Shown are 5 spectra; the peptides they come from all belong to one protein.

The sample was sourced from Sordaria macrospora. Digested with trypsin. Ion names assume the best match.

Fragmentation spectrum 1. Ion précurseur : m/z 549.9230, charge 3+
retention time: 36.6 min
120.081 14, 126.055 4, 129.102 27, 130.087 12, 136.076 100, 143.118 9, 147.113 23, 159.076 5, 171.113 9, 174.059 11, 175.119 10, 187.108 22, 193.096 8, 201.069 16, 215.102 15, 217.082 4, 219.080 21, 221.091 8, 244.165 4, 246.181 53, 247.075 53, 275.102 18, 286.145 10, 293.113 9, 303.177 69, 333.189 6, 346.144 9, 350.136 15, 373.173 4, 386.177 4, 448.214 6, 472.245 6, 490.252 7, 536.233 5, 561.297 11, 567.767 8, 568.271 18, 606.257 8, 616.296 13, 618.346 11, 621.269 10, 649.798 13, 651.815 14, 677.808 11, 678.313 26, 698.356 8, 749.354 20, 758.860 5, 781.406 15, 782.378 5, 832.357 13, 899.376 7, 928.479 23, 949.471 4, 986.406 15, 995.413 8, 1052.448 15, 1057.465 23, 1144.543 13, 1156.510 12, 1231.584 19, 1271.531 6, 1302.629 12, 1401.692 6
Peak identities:
120.081,F immonium
129.102,y1-H2O
130.087,y1-NH3
136.076,Y immonium
143.118,internal VA-CO
147.113,y1
159.076,internal AS
171.113,internal VA
187.108,internal DV-CO
215.102,internal DV
217.082,internal SE
219.080,a2
246.181,y2
247.075,b2
346.144,b3
373.173,internal KED
472.245,y4-H2O
490.252,y4
536.233,internal YKED
616.296,y10²⁺
618.346,y5
651.815,y11²⁺
758.860,y13²⁺
781.406,y6
928.479,y7
1144.543,y9
1231.584,y10
1302.629,y11
1401.692,y12
Candidate: MDVASSEFYKEDVK (0.99)

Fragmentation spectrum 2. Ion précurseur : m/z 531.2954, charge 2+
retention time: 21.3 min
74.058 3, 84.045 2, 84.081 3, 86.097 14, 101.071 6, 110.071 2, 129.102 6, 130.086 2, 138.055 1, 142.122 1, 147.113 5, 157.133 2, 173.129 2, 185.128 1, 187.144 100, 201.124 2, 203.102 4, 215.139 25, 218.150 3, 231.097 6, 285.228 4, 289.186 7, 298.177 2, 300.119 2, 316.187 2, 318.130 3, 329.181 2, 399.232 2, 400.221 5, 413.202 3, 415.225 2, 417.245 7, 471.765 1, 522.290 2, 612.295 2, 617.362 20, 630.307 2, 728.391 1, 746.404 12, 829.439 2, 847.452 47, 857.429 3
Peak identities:
84.045,E-H2O immonium
84.081,K-NH3 immonium
86.097,L/I immonium
101.071,Q immonium
129.102,y1-H2O
130.086,y1-NH3
147.113,y1
187.144,a2
201.124,y2-NH3
203.102,internal TE-CO
215.139,b2
218.150,y2
231.097,internal TE
289.186,y3
298.177,b3-H2O
300.119,internal TES-H2O
316.187,b3
318.130,internal TES
329.181,internal SIQ
399.232,y4-H2O
400.221,y4-NH3
415.225,y8-H2O²⁺
417.245,y4
471.765,y9-H2O²⁺
522.290,precursor-H2O²⁺
617.362,y6
728.391,y7-H2O
746.404,y7
829.439,y8-H2O
847.452,y8
Candidate: TLTESIQAAK (0.99)

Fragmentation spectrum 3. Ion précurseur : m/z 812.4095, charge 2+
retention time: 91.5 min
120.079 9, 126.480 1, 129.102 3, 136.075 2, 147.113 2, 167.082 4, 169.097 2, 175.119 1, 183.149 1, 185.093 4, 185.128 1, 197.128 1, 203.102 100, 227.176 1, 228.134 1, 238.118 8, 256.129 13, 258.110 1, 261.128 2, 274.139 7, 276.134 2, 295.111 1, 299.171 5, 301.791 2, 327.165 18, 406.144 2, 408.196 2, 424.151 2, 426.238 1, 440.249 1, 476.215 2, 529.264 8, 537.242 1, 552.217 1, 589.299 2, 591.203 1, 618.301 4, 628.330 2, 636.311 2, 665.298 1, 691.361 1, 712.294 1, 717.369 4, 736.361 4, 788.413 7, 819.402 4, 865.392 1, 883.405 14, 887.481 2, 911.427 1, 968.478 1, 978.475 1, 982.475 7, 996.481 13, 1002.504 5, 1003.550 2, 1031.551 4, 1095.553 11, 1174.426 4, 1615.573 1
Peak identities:
120.079,F immonium
169.097,internal AP
185.093,y2-H2O
185.128,b2
197.128,internal VP
203.102,y2
256.129,y3-H2O
258.110,internal QE
261.128,internal M(ox)I
274.139,y3
276.134,internal FQ
295.111,internal FM(ox)
327.165,y4-H2O
406.144,internal EFM(ox)-H2O
408.196,internal FM(ox)I
424.151,internal EFM(ox)
476.215,internal AFQE
529.264,y6
589.299,b5
628.330,y7
736.361,b6
819.402,b7-CH4SO
865.392,b7-H2O
883.405,b7
978.475,b8-H2O
996.481,b8
1031.551,b9-CH4SO
1095.553,b9
Candidate: LAFQEFM(ox)IVPSAAPS (0.99)

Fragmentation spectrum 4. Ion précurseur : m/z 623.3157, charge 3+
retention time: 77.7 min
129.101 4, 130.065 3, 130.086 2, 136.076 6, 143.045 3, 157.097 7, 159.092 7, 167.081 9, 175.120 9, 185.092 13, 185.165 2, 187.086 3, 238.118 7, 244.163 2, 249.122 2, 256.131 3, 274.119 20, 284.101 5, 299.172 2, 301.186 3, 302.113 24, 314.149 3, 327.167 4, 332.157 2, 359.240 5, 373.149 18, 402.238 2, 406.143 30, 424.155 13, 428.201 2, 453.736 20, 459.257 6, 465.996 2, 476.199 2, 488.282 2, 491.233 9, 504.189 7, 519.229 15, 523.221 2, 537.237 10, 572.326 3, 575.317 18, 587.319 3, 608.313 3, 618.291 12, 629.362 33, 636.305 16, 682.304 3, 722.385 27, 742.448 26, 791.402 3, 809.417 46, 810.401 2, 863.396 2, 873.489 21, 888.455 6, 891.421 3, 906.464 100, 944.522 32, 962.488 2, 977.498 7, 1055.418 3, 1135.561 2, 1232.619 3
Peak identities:
157.097,internal PS-CO
167.081,internal PS-H2O
175.120,y1
185.092,internal PS
238.118,internal PSA-H2O
249.122,a2
256.131,internal PSA
314.149,internal PSF-H2O
327.167,internal PSAA
332.157,internal PSF
359.240,y3
406.143,b3-H2O
424.155,b3
453.736,y8²⁺
488.282,y4
519.229,b4-H2O
537.237,b4
575.317,y5
608.313,y12-NH3²⁺
618.291,b5-H2O
636.305,b5
722.385,y6
791.402,y7-H2O
809.417,y7
888.455,y8-H2O
891.421,b8
906.464,y8
977.498,y9
1135.561,y11
1232.619,y12
Candidate: EFM(ox)IVPSAAPSFSEALR (0.99)

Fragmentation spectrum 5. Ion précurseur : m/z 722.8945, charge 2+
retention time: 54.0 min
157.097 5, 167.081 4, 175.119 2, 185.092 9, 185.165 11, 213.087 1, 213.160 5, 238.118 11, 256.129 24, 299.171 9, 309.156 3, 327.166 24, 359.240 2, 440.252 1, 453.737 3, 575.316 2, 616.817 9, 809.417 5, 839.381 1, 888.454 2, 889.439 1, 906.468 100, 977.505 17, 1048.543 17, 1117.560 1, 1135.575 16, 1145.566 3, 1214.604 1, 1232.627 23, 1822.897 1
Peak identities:
157.097,internal PS-CO
167.081,internal PS-H2O
175.119,y1
185.092,internal PS
185.165,a2
213.160,b2
238.118,internal PSA-H2O
256.129,internal PSA
327.166,internal PSAA
359.240,y3
453.737,y8²⁺
575.316,y5
616.817,y12²⁺
809.417,y7
888.454,y8-H2O
889.439,y8-NH3
906.468,y8
977.505,y9
1048.543,y10
1117.560,y11-H2O
1135.575,y11
1232.627,y12
Candidate: IVPSAAPSFSEALR (0.99)

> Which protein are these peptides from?
Enolase (SMACR_00379, A0A8S8ZQ61).

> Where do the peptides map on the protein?
LAFQEFMIVPSAAPS (164-178), EFMIVPSAAPSFSEALR (168-184), IVPSAAPSFSEALR (171-184), MDVASSEFYKEDVK (245-258), TLTESIQAAK (353-362).

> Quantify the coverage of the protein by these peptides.
Covered residues: 45/438 (10%).